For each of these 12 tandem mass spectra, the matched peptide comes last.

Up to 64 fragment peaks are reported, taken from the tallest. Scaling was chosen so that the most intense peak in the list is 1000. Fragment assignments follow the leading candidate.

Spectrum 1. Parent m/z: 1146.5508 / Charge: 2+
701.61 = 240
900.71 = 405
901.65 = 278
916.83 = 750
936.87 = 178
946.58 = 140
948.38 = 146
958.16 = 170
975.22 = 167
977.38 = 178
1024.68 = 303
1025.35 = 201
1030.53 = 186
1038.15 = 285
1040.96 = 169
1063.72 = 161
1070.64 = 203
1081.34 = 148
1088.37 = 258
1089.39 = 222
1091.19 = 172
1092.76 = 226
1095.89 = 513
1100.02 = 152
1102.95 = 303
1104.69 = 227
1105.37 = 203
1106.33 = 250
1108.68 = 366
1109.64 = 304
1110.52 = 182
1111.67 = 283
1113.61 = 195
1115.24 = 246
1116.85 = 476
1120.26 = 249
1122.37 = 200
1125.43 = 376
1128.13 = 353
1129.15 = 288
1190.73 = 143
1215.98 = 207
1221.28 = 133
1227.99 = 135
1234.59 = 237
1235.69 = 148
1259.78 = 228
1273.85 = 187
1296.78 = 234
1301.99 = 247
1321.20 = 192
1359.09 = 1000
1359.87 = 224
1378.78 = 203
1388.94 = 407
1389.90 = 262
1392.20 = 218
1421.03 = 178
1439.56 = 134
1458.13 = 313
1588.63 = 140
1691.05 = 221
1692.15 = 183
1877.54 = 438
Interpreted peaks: 701.61 = y6, 916.83 = y8 +SQ, 1116.85 = y10 +TV, 1301.99 = y12 +GQ, 1359.09 = y13 +G, 1458.13 = y14 +V, 1691.05 = b17, 1227.99 = y11-17, 1259.78 = b13-18, 1692.15 = b17 isotope
Possible identities: {"SDSISTEDVGGQTVSQVADLQR": "90%"}
Elemental formula: C92H154N28O40 | Share of listed intensity explained: 23% | Bonds covered: 7 of 21 | Observed mass: 2291.087 Da

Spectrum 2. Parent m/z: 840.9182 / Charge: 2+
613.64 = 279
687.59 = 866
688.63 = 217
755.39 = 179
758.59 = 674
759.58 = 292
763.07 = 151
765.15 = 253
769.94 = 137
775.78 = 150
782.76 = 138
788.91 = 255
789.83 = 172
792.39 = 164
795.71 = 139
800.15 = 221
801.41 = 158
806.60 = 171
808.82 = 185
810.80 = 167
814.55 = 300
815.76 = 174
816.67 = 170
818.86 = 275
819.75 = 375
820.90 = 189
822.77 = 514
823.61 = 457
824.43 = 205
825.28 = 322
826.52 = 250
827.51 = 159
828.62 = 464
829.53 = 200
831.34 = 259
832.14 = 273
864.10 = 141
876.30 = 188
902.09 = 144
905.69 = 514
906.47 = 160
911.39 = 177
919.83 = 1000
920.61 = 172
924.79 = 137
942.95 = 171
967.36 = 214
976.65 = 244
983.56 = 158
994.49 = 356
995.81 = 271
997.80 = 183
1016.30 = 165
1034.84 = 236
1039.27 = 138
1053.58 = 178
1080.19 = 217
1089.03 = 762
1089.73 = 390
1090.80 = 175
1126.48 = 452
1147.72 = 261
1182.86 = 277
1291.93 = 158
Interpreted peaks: 687.59 = y6, 758.59 = y7 +A, 905.69 = y8 +F, 1034.84 = y9 +E, 1147.72 = y10 +L, 994.49 = b9, 1291.93 = b12 +PSI, 976.65 = b9-18, 832.14 = prec-18^2+, 688.63 = y6 isotope, 759.58 = y7 isotope
Possible identities: {"EGTVM(+15.99)LEFAPSISQR": "90%"}
Elemental formula: C72H117N19O25S | Share of listed intensity explained: 24% | Bonds covered: 6 of 14 | From protein: Uncharacterized protein (SELMODRAFT_117665, D8R3J9) | Species: Selaginella moellendorffii | Observed mass: 1679.822 Da

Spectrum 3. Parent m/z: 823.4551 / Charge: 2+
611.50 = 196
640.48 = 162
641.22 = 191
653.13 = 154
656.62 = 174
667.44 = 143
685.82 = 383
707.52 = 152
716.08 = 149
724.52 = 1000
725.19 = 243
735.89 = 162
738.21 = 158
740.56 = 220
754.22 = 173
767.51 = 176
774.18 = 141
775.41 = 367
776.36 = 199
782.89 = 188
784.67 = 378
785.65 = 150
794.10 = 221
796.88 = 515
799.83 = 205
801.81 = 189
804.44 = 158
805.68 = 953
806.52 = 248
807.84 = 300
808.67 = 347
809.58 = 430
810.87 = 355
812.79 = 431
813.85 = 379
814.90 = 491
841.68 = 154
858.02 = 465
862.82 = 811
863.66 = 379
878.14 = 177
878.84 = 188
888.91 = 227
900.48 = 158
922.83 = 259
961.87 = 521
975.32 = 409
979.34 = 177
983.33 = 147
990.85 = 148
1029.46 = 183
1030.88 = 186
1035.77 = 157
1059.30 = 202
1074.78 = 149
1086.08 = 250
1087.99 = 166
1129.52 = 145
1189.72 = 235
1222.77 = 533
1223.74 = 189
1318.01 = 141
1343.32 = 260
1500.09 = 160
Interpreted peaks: 775.41 = y7, 862.82 = y8 +S, 961.87 = y9 +V, 1074.78 = y10 +L, 1189.72 = y11 +D, 1318.01 = y12 +Q, 685.82 = b6, 784.67 = b7 +V, 1500.09 = b14, 667.44 = b6-18, 814.90 = prec-18^2+, 776.36 = y7 isotope, 785.65 = b7 isotope, 863.66 = y8 isotope
Possible identities: {"SQLQDLVSSSLDLLK": "99%"}
Elemental formula: C71H124N18O26 | Share of listed intensity explained: 26% | Bonds covered: 7 of 14 | From protein: O-acyltransferase WSD1 C-terminal domain-containing protein (SELMODRAFT_432639, D8TGM0) | Species: Selaginella moellendorffii | Observed mass: 1644.896 Da

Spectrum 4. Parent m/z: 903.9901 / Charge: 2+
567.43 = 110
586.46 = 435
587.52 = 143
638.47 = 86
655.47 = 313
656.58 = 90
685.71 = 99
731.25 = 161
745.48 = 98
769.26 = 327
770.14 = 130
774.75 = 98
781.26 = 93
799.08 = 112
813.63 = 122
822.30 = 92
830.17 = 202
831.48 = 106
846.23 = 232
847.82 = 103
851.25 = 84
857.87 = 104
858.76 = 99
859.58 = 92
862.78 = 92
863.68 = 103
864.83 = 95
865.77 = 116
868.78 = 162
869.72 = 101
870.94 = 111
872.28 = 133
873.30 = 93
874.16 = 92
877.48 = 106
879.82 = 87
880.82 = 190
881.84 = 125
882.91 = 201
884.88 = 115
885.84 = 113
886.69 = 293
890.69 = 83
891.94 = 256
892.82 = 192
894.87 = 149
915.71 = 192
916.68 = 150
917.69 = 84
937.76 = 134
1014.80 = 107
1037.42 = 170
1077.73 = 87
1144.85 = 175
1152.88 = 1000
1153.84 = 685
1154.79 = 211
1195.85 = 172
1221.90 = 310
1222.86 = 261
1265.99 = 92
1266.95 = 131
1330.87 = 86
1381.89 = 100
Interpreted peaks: 586.46 = y5, 685.71 = y6 +V, 813.63 = y7 +Q, 1152.88 = y10 +PLE, 1265.99 = y11 +I, 655.47 = b7, 865.77 = b9 +PL, 1221.90 = b12 +EQV, 638.47 = b7-17, 587.52 = y5 isotope, 656.58 = b7 isotope, 1153.84 = y10 isotope, 1222.86 = b12 isotope
Possible identities: {"GDLGAQIPLEQVPSVQR": "90%"}
Elemental formula: C78H131N23O26 | Share of listed intensity explained: 35% | Bonds covered: 6 of 16 | Observed mass: 1805.966 Da

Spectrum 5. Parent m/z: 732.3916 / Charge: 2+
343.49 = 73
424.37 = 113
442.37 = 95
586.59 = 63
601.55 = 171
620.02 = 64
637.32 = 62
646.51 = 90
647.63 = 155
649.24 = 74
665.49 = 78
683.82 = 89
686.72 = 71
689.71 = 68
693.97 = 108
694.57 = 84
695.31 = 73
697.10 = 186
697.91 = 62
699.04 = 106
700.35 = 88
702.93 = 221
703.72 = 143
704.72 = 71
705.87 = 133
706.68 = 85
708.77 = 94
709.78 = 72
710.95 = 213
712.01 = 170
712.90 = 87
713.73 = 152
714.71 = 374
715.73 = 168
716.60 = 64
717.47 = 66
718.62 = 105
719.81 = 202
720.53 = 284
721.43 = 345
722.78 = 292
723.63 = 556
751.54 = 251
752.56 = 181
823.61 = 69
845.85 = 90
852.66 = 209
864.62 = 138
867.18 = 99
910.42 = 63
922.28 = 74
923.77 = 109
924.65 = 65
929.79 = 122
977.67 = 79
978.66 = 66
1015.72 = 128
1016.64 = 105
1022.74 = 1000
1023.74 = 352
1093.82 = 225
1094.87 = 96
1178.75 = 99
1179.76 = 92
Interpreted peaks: 1022.74 = y10, 1093.82 = y11 +A, 647.63 = y13^2+ +TV, 442.37 = b5, 424.37 = b5-18, 343.49 = a4, 723.63 = prec-18^2+, 1023.74 = y10 isotope, 1094.87 = y11 isotope
Possible identities: {"VATVAPGDSVFTATK": "90%"}
Elemental formula: C65H106N16O22 | Share of listed intensity explained: 28% | Bonds covered: 3 of 14 | Observed mass: 1462.769 Da

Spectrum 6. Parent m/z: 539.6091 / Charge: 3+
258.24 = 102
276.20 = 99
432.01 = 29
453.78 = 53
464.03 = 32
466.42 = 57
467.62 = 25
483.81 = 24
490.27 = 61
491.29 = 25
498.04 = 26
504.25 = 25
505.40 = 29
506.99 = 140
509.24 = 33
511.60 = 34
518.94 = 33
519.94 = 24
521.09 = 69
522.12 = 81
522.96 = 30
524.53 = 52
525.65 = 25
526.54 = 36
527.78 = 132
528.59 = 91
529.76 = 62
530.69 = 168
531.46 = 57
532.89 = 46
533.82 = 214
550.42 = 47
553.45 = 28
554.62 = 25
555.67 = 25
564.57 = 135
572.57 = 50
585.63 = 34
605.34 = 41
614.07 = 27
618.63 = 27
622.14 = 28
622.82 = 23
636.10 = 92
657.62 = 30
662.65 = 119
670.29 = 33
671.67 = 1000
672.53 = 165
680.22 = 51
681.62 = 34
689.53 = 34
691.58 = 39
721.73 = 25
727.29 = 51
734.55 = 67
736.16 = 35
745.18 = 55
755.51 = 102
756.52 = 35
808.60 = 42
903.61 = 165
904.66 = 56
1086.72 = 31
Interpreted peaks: 276.20 = y2 +EK, 490.27 = y4 +VD, 605.34 = y5 +D, 734.55 = y6 +E, 532.89 = y9^2+ +SDK, 466.42 = b4, 553.45 = b5 +S, 755.51 = b7 +SD, 506.99 = b9^2+ +KE, 564.57 = b10^2+ +D, 614.07 = b11^2+ +V, 671.67 = b12^2+ +D, 258.24 = y2-18, 662.65 = b12-18^2+, 533.82 = prec-18^3+, 491.29 = y4 isotope, 756.52 = b7 isotope
Possible identities: {"RVPLSSDKEDVDEK": "99%"}
Elemental formula: C67H113N19O27 | Share of listed intensity explained: 49% | Bonds covered: 8 of 13 | From protein: Sucrose synthase (SUS, D8S781) | Species: Selaginella moellendorffii | Observed mass: 1615.805 Da

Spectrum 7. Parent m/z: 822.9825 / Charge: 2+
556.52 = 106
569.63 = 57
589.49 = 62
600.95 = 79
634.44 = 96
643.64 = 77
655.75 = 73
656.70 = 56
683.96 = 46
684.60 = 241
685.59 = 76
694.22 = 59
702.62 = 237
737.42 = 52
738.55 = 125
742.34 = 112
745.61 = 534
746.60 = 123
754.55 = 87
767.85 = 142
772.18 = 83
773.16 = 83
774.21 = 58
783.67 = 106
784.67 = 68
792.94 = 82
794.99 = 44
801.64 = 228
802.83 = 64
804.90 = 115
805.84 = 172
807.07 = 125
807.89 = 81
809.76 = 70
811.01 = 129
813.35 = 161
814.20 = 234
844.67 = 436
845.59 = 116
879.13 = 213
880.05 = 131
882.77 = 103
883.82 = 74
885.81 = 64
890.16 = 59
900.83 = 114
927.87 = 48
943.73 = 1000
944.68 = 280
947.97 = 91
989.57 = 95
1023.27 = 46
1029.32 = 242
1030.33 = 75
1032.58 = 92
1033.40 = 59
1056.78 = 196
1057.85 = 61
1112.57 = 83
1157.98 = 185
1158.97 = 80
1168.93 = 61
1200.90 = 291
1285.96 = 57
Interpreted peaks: 745.61 = y7, 844.67 = y8 +V, 943.73 = y9 +V, 1056.78 = y10 +I, 1157.98 = y11 +T, 1285.96 = y12 +Q, 643.64 = y12^2+, 589.49 = b5, 702.62 = b6 +I, 801.64 = b7 +V, 900.83 = b8 +V, 684.60 = b6-18, 783.67 = b7-18, 882.77 = b8-18, 814.20 = prec-18^2+, 746.60 = y7 isotope, 802.83 = b7 isotope, 845.59 = y8 isotope, 944.68 = y9 isotope, 1057.85 = y10 isotope, 1158.97 = y11 isotope
Possible identities: {"FLVQTIVVPAETTVK": "90%"}
Elemental formula: C77H129N17O22 | Share of listed intensity explained: 52% | Bonds covered: 6 of 14 | Observed mass: 1643.950 Da

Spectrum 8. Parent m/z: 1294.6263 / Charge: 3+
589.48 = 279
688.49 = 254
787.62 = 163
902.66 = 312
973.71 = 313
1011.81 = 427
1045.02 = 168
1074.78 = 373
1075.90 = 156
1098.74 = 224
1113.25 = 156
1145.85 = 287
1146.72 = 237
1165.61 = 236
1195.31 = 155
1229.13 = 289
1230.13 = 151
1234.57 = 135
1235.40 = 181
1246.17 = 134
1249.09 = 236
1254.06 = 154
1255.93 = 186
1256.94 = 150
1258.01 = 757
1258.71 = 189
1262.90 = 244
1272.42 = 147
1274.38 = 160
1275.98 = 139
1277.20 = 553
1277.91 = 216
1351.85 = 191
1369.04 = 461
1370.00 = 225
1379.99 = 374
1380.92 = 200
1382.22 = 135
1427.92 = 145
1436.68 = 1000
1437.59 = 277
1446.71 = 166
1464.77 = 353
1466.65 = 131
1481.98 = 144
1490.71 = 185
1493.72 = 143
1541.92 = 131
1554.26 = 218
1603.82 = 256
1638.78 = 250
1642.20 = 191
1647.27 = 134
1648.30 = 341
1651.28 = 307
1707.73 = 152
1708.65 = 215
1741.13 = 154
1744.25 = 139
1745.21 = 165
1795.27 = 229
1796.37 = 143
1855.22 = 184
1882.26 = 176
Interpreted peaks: 589.48 = y5, 688.49 = y6 +V, 787.62 = y7 +V, 902.66 = y8 +D, 973.71 = y9 +A, 1074.78 = y10 +T, 1145.85 = y11 +A, 1379.99 = y13 +SM(+15.99), 1745.21 = y16 +SDY, 1229.13 = y22^2+, 1258.01 = y23^2+ +G, 1707.73 = y33^2+, 1011.81 = b12, 1255.93 = b14 +PF, 1369.04 = b15 +L, 1795.27 = b19, 1882.26 = b20 +S, 1113.25 = b23^2+ +QQS, 1642.20 = y32-18^2+, 1351.85 = b15-17, 1481.98 = b30-18^2+, 1638.78 = b33-18^2+, 1075.90 = y10 isotope, 1146.72 = y11 isotope, 1256.94 = b14 isotope, 1370.00 = b15 isotope, 1380.92 = y13 isotope, 1796.37 = b19 isotope
Possible identities: {"IGQVALGGSGGNPFLGQQLSQQSDYSM(+15.99)ATADVVDAEVR": "90%"}
Elemental formula: C164H261N47O60S | Share of listed intensity explained: 47% | Bonds covered: 17 of 37 | From protein: AAA+ ATPase domain-containing protein (SELMODRAFT_139726, D8QR57) | Species: Selaginella moellendorffii | Observed mass: 3880.857 Da

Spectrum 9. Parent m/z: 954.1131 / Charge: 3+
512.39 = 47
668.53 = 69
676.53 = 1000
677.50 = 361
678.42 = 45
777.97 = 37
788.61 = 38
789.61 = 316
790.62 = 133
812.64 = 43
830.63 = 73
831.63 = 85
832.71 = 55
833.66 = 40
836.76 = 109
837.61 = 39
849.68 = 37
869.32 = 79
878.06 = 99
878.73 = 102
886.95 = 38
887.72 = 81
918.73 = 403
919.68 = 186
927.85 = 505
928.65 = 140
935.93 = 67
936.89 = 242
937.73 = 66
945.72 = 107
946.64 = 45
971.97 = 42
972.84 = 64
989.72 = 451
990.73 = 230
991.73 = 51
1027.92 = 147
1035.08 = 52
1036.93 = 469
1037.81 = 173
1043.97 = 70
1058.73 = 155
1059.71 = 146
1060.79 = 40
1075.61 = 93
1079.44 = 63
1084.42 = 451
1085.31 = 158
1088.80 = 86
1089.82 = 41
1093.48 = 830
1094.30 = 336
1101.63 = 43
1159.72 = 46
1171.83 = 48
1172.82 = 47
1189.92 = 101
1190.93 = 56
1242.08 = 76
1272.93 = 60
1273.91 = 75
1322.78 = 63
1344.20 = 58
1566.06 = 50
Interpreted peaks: 676.53 = y6, 789.61 = y7 +L, 918.73 = y8 +E, 989.72 = y9 +A, 1088.80 = y10 +V, 1189.92 = y11 +T, 972.84 = y17^2+, 788.61 = b7, 1159.72 = b10 +EEL, 1322.78 = b11 +Y, 836.76 = b14^2+ +SYV, 936.89 = b16^2+ +TV, 1036.93 = b18^2+ +AE, 1093.48 = b19^2+ +L, 1171.83 = y11-18, 777.97 = b13-18^2+, 927.85 = b16-18^2+, 1084.42 = b19-18^2+, 878.06 = b15-18^2+ or y23^3+, 677.50 = y6 isotope, 790.62 = y7 isotope, 919.68 = y8 isotope, 990.73 = y9 isotope, 1089.82 = y10 isotope, 1190.93 = y11 isotope
Possible identities: {"NDDEDAKEELYSYVTVAELPAEGFR": "90%"}
Elemental formula: C125H186N30O47 | Share of listed intensity explained: 67% | Bonds covered: 10 of 24 | From protein: 60S ribosomal protein L31 (SELMODRAFT_138327, D8SF05) | Species: Selaginella moellendorffii | Observed mass: 2859.317 Da

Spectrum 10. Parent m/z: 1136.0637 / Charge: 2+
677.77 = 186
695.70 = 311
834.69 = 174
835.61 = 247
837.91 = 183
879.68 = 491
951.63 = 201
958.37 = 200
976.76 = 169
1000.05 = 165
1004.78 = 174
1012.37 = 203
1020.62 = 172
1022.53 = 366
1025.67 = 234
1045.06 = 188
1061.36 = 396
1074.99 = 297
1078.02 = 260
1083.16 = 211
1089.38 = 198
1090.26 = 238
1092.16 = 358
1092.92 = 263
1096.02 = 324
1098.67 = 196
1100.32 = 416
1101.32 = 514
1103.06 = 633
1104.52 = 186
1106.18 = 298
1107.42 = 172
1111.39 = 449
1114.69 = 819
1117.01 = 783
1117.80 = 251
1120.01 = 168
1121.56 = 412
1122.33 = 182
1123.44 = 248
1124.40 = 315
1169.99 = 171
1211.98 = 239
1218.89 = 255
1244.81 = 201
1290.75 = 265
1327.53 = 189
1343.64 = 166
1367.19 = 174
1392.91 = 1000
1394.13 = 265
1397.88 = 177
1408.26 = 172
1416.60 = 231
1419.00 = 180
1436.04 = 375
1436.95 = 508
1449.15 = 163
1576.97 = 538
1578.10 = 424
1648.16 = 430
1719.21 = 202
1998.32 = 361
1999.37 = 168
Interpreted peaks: 1004.78 = y10, 1392.91 = y14, 1576.97 = y16 +PS, 1648.16 = y17 +A, 1719.21 = y18 +A, 695.70 = b8, 879.68 = b10 +PS, 976.76 = b11 +P, 1998.32 = b21, 677.77 = b8-18, 1578.10 = y16 isotope, 1999.37 = b21 isotope
Possible identities: {"ALTPAVAAPSPPPPPSSDQDTPSA": "90%"}
Elemental formula: C99H155N25O36 | Share of listed intensity explained: 23% | Bonds covered: 7 of 23 | From protein: 50S ribosomal protein L35 (SELMODRAFT_444022, D8S6N0) | Species: Selaginella moellendorffii | Observed mass: 2270.113 Da

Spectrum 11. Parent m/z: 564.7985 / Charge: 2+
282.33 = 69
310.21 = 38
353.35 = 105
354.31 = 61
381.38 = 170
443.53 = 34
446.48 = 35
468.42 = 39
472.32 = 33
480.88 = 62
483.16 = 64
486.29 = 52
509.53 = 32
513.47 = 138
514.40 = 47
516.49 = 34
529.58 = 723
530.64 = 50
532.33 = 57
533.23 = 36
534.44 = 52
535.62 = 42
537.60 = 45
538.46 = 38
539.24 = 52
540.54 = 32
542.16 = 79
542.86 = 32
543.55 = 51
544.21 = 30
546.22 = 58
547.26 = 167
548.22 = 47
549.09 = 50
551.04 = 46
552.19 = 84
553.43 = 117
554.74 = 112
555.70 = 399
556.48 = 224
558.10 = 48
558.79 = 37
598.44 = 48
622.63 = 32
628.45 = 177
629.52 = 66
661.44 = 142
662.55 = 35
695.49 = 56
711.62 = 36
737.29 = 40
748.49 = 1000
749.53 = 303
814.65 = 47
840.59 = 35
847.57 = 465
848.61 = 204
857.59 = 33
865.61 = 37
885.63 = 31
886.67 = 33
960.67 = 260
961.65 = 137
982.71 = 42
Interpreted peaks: 547.26 = y5, 661.44 = y6 +N, 748.49 = y7 +S, 847.57 = y8 +V, 960.67 = y9 +L, 529.58 = y10^2+ +P, 282.33 = b3 +APL, 381.38 = b4 +V, 468.42 = b5 +S, 711.62 = b7 +NE, 840.59 = b8 +E, 982.71 = b10 +AA, 353.35 = a4, 555.70 = prec-18^2+, 548.22 = y5 isotope, 662.55 = y6 isotope, 749.53 = y7 isotope, 848.61 = y8 isotope, 961.65 = y9 isotope
Possible identities: {"APLVSNEEAAK": "99%"}
Elemental formula: C48H81N13O18 | Share of listed intensity explained: 63% | Bonds covered: 9 of 10 | From protein: 4Fe-4S ferredoxin-type domain-containing protein (SELMODRAFT_422906, D8SJY1) | Species: Selaginella moellendorffii | Observed mass: 1127.582 Da

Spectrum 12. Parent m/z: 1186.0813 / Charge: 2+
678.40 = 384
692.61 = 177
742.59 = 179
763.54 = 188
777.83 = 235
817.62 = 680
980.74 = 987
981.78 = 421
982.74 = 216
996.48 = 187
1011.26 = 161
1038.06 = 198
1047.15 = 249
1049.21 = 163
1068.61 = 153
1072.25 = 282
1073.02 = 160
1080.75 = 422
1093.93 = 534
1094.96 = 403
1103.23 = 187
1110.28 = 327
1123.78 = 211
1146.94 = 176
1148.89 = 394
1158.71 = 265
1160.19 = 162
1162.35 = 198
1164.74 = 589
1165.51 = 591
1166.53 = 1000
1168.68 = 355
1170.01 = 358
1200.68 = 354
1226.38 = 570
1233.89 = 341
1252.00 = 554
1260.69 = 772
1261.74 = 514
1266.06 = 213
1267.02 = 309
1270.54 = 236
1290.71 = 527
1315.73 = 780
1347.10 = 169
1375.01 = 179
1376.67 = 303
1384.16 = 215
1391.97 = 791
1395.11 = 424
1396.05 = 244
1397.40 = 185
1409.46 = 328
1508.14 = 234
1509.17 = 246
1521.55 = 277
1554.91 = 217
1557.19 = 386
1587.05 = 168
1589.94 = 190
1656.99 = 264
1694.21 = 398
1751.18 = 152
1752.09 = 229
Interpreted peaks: 817.62 = y7, 980.74 = y8 +Y, 1093.93 = y9 +L, 1164.74 = y10 +A, 1266.06 = y11 +T, 1395.11 = y12 +E, 1508.14 = y13 +L, 1694.21 = y15 +GE, 1072.25 = y20^2+, 678.40 = b7, 1391.97 = b14, 1554.91 = b15 +Y, 1146.94 = y10-18, 1751.18 = b17-18, 981.78 = y8 isotope, 1094.96 = y9 isotope, 1396.05 = y12 isotope, 1509.17 = y13 isotope
Possible identities: {"(+42.01)-GESFSGAGELETALYTLEDVLK": "90%"}
Elemental formula: C105H163N23O39 | Share of listed intensity explained: 34% | Bonds covered: 9 of 21 | From protein: Cytochrome b5 heme-binding domain-containing protein (SELMODRAFT_148632, D8RNK1) | Species: Selaginella moellendorffii | Observed mass: 2370.148 Da

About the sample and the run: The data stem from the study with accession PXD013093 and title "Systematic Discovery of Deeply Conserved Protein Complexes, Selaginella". The sample is from Selaginella moellendorffii. Digest: trypsin. Note that the instrument was Orbitrap Fusion Lumos. The fragment scans are low resolution (about ±0.5 m/z).